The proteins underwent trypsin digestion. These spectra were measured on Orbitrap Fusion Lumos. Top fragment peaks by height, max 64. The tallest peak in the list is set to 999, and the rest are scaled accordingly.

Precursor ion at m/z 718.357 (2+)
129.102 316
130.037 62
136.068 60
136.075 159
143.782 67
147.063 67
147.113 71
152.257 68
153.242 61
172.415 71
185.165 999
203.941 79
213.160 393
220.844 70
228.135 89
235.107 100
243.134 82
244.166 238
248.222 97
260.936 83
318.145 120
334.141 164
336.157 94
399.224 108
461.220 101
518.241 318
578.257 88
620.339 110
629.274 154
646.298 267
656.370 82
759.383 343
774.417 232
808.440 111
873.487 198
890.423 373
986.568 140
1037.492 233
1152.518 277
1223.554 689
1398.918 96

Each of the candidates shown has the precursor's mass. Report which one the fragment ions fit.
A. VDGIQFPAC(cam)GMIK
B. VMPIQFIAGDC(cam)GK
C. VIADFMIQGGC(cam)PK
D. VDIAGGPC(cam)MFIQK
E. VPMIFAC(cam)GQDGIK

Pick C, VIADFMIQGGC(cam)PK.

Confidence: 99%
Assigned peaks: y(1)-18 at 129.102, y(1) at 147.113, a(2) at 185.165, b(2) at 213.160, y(2) at 244.166, ADF internal at 334.141, b(4) at 399.224, y(4) at 461.220, y(5) at 518.241, y(6)-17 at 629.274, y(6) at 646.298, y(7) at 759.383, y(8) at 890.423, y(9) at 1037.492, y(10) at 1152.518, y(11) at 1223.554
Likely interfering peptide: YATIIVGPPYGGVK (2+, m/z 717.90): b(2) at 235.107, b(3) at 336.157, y(6) at 620.339, y(8) at 774.417, y(9) at 873.487, y(10) at 986.568